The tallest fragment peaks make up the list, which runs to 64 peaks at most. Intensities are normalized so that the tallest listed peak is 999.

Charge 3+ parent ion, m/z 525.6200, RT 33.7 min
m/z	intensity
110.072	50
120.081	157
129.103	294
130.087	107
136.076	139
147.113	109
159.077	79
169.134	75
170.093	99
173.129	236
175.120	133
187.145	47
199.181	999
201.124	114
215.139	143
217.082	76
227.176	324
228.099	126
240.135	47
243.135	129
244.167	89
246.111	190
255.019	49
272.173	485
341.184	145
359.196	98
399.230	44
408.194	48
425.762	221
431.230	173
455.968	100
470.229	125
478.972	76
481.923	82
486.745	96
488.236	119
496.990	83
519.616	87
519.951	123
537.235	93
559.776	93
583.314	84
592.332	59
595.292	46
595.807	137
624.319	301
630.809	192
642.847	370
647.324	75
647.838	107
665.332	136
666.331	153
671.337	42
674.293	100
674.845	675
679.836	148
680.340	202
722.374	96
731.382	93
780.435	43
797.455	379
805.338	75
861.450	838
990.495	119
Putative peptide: LLTGSLEPVKENM[Oxidation]K [0.90]
Elemental formula: C68H119N17O23S
Precursor mass error: -0.2 ppm
Cleavages seen: 10 of 13
From protein: Transcription termination factor 3, mitochondrial (MTERF3, Q96E29)
Observed mass: 1573.838 Da
Order not shown by the fragments: S5-L6, P8-V9, N12-M13
Identified fragments:
y(1)-H2O	129.103
y(1)-NH3	130.087
y(1)	147.113
internal TG	159.077
internal SL-CO	173.129
internal LT-CO	187.145
a(2)	199.181
internal SL	201.124
internal LT	215.139
b(2)	227.176
internal TGS-H2O	228.099
internal LE	243.135
internal TGS	246.111
internal LTGS	359.196
y(7)-CH4SO^2+	399.230
y(3)	408.194
y(7)^2+	431.230
y(8)-H2O^2+	486.745
prec-H2O^3+	519.616
prec-NH3^3+	519.951
y(4)	537.235
y(10)^2+	595.807
y(11)^2+	624.319
y(12)-CH4SO^2+	642.847
y(5)-H2O	647.324
y(5)	665.332
y(12)-NH3^2+	666.331
y(12)^2+	674.845
y(13)-H2O^2+	722.374
y(13)^2+	731.382
y(7)-CH4SO	797.455
y(7)	861.450
y(8)	990.495

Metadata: Taxon: Homo sapiens. Digestion: trypsin. Precursor fragmentation: HCD.